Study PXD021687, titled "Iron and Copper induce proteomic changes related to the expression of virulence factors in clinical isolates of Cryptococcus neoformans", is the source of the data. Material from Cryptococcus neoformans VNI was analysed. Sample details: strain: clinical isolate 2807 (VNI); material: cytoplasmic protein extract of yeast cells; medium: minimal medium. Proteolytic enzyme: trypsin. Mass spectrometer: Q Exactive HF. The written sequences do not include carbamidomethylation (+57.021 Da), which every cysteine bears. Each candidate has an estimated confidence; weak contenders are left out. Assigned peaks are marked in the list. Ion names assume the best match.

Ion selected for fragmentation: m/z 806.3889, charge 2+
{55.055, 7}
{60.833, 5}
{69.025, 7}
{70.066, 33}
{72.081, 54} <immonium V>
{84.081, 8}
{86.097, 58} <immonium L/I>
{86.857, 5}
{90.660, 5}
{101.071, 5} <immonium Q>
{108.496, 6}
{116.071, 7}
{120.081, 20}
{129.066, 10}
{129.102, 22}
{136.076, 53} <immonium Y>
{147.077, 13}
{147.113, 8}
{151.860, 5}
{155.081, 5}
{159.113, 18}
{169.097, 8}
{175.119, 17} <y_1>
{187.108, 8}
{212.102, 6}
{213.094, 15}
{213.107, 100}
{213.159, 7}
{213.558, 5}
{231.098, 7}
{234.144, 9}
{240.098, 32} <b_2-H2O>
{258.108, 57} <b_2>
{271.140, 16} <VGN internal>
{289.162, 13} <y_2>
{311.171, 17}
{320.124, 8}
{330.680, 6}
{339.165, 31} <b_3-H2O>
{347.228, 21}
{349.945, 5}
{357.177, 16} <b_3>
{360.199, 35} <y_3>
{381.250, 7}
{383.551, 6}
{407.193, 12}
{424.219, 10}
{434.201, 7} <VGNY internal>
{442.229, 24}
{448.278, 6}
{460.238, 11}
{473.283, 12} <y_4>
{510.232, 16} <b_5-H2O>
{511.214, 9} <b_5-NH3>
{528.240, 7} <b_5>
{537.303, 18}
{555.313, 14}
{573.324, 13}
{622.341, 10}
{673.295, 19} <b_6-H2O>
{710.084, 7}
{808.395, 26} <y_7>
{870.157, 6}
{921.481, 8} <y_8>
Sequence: EQVGNYIGDYIANR [99%]
Formula: C70H106N20O24 | Monoisotopic mass: 1610.7689 Da | Intensity explained: 47% | Cleavages seen: 9 of 13 | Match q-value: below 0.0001 | Source protein: Glucosamine-6-phosphate isomerase (CNAG_06098, J9VVN4) | Measured neutral mass: 1610.763 Da